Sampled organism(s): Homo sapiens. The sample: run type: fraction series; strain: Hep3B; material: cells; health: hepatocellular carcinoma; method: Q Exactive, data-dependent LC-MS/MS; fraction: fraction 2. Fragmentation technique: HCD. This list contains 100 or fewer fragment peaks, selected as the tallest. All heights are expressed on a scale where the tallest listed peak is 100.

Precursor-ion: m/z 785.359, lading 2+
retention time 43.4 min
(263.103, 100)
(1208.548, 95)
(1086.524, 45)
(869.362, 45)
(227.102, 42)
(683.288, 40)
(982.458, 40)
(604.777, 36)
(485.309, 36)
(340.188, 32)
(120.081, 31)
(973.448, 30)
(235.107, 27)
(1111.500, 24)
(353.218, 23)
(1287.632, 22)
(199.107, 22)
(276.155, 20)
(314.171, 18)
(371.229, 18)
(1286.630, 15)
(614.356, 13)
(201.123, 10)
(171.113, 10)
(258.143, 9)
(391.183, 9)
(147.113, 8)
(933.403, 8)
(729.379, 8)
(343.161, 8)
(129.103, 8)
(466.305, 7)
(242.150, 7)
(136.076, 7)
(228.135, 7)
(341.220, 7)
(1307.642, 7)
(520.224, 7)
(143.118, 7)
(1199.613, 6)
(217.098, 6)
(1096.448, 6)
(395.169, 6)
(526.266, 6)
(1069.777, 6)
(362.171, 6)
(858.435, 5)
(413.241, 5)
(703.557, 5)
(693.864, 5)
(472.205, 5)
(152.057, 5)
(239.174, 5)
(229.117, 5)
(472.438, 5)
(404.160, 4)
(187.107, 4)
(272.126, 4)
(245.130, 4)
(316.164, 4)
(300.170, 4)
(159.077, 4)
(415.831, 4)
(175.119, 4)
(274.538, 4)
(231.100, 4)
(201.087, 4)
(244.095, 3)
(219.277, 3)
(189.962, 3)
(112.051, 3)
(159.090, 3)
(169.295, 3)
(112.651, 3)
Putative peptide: FDVPELWYEDEK, 99%
PTMs: none; Share of listed intensity explained: 58%; Neutral mass: 1568.703 Da; Residues whose order the peaks leave open: F1-D2
Annotated peaks: 120.081 (F immonium) | 129.103 (y(1)-H2O+) | 136.076 (Y immonium) | 147.113 (y(1)+) | 159.090 (W immonium) | 199.107 (int. PE-CO) | 227.102 (int. PE) | 235.107 (a(2)+) | 258.143 (y(2)-H2O+) | 263.103 (b(2)+) | 276.155 (y(2)+) | 300.170 (int. LW) | 340.188 (int. PEL) | 362.171 (b(3)+) | 391.183 (y(3)+) | 520.224 (y(4)+) | 526.266 (int. PELW) | 604.777 (y(9)++) | 683.288 (y(5)+) | 869.362 (y(6)+) | 982.458 (y(7)+) | 1111.500 (y(8)+) | 1208.548 (y(9)+)
Likely interfering peptide: GIISLLDEDEPQLK (2+, m/z 785.42): 171.113 (b(2)+) | 371.229 (b(4)+) | 485.309 (y(4)+) | 729.379 (y(6)+) | 973.448 (y(8)+) | 1199.613 (y(10)+)